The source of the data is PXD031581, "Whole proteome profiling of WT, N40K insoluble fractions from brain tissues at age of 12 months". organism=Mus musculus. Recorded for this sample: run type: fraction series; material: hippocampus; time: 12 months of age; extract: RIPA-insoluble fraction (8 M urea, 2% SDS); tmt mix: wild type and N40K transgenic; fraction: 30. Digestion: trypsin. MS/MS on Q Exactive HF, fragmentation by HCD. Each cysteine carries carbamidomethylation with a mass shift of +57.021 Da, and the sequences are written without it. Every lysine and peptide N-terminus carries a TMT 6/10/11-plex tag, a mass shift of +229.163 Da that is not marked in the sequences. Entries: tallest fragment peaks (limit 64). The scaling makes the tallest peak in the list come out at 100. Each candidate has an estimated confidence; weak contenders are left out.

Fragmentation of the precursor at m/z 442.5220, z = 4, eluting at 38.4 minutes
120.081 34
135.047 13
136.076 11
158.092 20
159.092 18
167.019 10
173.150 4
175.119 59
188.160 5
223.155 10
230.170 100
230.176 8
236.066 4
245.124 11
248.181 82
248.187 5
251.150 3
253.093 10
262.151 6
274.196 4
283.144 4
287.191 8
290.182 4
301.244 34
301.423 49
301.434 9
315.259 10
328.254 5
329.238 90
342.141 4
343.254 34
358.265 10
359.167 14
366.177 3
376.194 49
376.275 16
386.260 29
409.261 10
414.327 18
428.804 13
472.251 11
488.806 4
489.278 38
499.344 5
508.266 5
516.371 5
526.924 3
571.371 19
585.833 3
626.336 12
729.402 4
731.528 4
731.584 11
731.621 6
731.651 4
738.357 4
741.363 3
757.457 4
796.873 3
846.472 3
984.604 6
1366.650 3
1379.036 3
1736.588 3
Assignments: y1 +R 175.12, y2 +S 262.15, y3 +N 376.19, y4 +I 489.28, y5 +H 626.34, y6 +D 741.36, b1 +G 287.19, b2 +V 386.26, b3 +L 499.34, b4++ +K 428.80, b7++ +AVD 571.37, y1-NH3 158.09, y2-NH3 245.12, y3-NH3 359.17, y4-NH3 472.25, a2 358.27, DHI internal 366.18, cleaved tag 230.17
Possible identities:
1. GVLKAVDHINSR, very strong
Elemental formula: C72[13C]8H137N21[15N]2O21
Precursor error: +1.2 ppm
Protein match: Gamma-enolase (Eno2, P17183)
Position in protein: 61-72
Organism: Mus musculus
Precursor neutral mass: 1766.059 Da